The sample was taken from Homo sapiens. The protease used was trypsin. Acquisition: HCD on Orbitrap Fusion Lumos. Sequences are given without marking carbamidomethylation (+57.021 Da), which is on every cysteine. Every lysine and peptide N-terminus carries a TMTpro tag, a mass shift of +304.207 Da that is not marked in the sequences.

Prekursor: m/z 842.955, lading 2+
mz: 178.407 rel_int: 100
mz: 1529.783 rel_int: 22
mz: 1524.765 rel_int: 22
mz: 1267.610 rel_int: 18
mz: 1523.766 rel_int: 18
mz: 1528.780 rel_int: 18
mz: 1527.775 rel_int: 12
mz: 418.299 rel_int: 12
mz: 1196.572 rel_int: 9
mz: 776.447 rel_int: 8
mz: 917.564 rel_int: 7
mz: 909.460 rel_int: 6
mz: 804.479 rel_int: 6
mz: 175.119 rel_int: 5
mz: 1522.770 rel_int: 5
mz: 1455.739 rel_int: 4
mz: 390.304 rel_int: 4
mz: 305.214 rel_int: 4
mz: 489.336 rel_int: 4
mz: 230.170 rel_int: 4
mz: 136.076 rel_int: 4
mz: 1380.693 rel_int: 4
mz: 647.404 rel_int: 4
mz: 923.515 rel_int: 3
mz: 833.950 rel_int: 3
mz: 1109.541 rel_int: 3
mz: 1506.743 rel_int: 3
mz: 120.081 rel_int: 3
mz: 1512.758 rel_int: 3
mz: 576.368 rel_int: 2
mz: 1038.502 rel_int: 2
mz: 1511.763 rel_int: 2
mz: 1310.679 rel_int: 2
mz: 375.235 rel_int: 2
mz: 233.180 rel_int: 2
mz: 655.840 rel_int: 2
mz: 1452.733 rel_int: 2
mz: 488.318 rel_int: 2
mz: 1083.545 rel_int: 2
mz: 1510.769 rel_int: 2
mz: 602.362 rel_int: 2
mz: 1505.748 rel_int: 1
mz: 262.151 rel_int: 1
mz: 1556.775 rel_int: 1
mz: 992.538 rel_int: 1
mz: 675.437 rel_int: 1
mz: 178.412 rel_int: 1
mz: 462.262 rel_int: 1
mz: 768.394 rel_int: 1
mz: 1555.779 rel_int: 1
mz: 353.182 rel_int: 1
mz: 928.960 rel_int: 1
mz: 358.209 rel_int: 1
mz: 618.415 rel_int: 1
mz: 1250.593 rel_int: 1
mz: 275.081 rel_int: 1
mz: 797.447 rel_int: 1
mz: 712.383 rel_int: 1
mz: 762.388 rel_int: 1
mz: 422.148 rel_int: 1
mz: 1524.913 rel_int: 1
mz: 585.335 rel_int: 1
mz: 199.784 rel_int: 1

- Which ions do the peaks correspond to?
  m/z 120.081: imm F
m/z 175.119: y1
m/z 262.151: y2
m/z 305.214: intact tag
m/z 358.209: y3-NH3
m/z 375.235: y3
m/z 390.304: a1
m/z 418.299: b1
m/z 422.148: int. FCN
m/z 488.318: y4
m/z 489.336: b2
m/z 576.368: b3
m/z 585.335: y5-NH3
m/z 602.362: y5
m/z 647.404: b4
m/z 762.388: y6
m/z 776.447: b5
m/z 833.950: precursor-H2O++
m/z 909.460: y7
m/z 923.515: b6
m/z 1038.502: y8
m/z 1083.545: b7
m/z 1109.541: y9
m/z 1196.572: y10
m/z 1250.593: y11-NH3
m/z 1267.610: y11
m/z 1310.679: b9

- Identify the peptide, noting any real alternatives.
    LASAEFCNILSR, 0.99

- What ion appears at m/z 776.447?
  m/z 776.447 is b5: the first 5 residues (LASAE), charge 1+.